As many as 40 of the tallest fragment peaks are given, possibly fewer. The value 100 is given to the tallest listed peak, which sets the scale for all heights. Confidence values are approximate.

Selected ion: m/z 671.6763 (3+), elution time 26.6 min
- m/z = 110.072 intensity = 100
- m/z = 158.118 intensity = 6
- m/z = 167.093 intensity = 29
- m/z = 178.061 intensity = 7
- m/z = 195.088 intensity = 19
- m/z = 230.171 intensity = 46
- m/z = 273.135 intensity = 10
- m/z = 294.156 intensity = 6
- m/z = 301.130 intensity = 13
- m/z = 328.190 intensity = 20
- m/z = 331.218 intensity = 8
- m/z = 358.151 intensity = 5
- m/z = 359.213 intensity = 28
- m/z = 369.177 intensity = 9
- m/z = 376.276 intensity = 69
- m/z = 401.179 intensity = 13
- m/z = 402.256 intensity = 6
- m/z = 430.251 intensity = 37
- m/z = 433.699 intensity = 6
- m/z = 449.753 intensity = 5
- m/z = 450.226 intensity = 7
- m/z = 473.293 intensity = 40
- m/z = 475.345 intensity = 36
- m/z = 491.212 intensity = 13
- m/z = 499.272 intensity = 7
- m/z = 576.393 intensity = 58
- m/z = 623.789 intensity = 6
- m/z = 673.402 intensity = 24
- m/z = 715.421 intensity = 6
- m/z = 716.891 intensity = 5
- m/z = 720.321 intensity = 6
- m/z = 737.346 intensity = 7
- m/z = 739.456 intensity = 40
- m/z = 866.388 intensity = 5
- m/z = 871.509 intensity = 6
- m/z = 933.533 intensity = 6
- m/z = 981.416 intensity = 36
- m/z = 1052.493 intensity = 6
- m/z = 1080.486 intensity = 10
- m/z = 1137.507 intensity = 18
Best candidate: [+229.1629]-EAC[+47.9847]REDVGHYTVK[+229.1629]
Confidence in the match: 0.90
Calculated monoisotopic mass: 2012.0039 Da; Error: +1.6 ppm; Intensity explained: 83%; Source protein: Titin (Ttn, A2ASS6); Taxon: Mus musculus; Observed mass: 2012.007 Da; Residues the ladder does not order: none
Fragment annotation: 110.072 [immonium H] | 376.276 [y1] | 576.393 [y3] | 230.171 [cleaved tag] | 739.456 [y4] | 430.251 [b2] | 981.416 [b6] | 475.345 [y2] | 167.093 [int(GH-CO)] | 359.213 [b1] | 195.088 [int(GH)] | 1137.507 [b8] | 301.130 [int(HY)] | 491.212 [b6^2] | 401.179 [int(RED)] | 273.135 [int(HY-CO)] | 1080.486 [b7] | 369.177 [b4^2] | 331.218 [a1] | 737.346 [b4] | 720.321 [b4-NH3] | 1052.493 [a7] | 933.533 [y6] | 294.156 [int(VGH)] | 433.699 [b5^2] | 402.256 [a2] | 358.151 [int(GHY)] | 866.388 [b5] | 716.891 [y10^2]

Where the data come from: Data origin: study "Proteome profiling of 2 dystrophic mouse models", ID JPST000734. Species: Mus musculus. Sample conditions: strain: C57BL/6 background; material: tibialis anterior muscle; health: mixed: healthy and Duchenne muscular dystrophy models; time: 80 weeks of age; multiplexed genotypes: wild type, mdx, mdx52 (3 mice each); fraction: IEF fraction 57. The digesting enzyme was trypsin. Fragmentation: HCD; instrument: Q Exactive.